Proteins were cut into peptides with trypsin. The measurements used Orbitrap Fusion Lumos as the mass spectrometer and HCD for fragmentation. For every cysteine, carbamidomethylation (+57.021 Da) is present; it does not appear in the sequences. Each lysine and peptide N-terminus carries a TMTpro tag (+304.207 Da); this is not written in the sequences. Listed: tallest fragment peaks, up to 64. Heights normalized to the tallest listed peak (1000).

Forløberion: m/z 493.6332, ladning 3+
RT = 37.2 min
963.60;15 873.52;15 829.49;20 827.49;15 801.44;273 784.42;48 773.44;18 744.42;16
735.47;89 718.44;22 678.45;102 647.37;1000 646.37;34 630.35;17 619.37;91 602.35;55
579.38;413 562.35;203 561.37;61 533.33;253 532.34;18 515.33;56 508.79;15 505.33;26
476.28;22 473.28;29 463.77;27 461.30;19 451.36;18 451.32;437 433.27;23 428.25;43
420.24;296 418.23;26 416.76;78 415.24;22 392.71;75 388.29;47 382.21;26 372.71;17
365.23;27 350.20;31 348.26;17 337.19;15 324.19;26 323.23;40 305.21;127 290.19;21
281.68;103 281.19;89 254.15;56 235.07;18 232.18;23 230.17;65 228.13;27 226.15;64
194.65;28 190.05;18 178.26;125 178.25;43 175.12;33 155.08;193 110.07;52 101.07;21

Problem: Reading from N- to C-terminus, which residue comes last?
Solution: Residue: lysine (K).

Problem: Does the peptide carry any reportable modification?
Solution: No, none.

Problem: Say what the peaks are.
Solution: [(101.07, "immonium Q"), (155.08, "internal PG"), (228.13, "internal LN"), (254.15, "internal PGV"), (281.68, "y2-NH3 2+"), (290.19, "y2 2+"), (305.21, "cleaved tag"), (382.21, "internal LNPG"), (416.76, "y5 2+"), (420.24, "b1"), (451.32, "y1"), (505.33, "a2"), (533.33, "b2"), (561.37, "y2-H2O"), (562.35, "y2-NH3"), (579.38, "y2"), (619.37, "a3"), (630.35, "b3-NH3"), (647.37, "b3"), (678.45, "y3"), (718.44, "y4-NH3"), (735.47, "y4"), (744.42, "b4"), (773.44, "a5"), (784.42, "b5-NH3"), (801.44, "b5")]

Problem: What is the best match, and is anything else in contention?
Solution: DLNPGVQK 99%

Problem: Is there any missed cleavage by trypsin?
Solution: No missed cleavages.

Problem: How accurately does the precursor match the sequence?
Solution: The deviation from the calculated m/z of 493.6323 is +1.9 ppm.